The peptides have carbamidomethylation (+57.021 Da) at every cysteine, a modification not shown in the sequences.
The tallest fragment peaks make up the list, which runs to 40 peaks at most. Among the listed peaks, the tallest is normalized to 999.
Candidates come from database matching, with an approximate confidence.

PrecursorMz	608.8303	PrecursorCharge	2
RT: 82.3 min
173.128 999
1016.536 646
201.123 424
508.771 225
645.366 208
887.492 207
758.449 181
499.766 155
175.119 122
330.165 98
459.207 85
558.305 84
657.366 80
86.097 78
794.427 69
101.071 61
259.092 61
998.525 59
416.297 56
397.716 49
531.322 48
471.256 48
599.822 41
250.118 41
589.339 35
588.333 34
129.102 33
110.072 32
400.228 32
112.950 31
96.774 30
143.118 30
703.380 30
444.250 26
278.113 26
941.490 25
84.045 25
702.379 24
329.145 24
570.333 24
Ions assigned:
m/z 175.119: y1+ +R
m/z 416.297: y3+ +LK
m/z 531.322: y4+ +D
m/z 645.366: y5+ +N
m/z 758.449: y6+ +I
m/z 887.492: y7+ +E
m/z 444.250: y7++
m/z 1016.536: y8+ +E
m/z 508.771: y8++
m/z 558.305: y9++ +V
m/z 201.123: b2+ +TV
m/z 330.165: b3+ +E
m/z 459.207: b4+ +E
m/z 998.525: y8-H2O+
m/z 499.766: y8-H2O++
m/z 173.128: a2+
m/z 599.822: parent-H2O++
m/z 259.092: int(EE)
m/z 471.256: int(NDLK)
m/z 84.045: immonium E-H2O
m/z 86.097: immonium L/I
Best hit: TVEEINDLKR
Assignment confidence: very high
Mods: none | Elemental formula: C51H89N15O19 | Monoisotopic mass: 1215.6459 Da | Error: +0.1 ppm | Share of listed intensity explained: 85% | Bonds covered: 8 of 9 | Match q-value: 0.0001 | Observed mass: 1215.646 Da
Looks chimeric with: NYFHSVAPQR, charge 2, m/z 609.80; its peaks: b2+ 278.113, y3+ 400.228, y5+ 570.333, y6+ 657.366, y7+ 794.427, y8+ 941.490

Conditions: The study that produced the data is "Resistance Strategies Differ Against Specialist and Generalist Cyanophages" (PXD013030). Experimental condition: organism: Synechococcus; treatment: cyanophage infection. Digestion protease: trypsin. The instrument in this experiment was Q Exactive; ions were fragmented by HCD.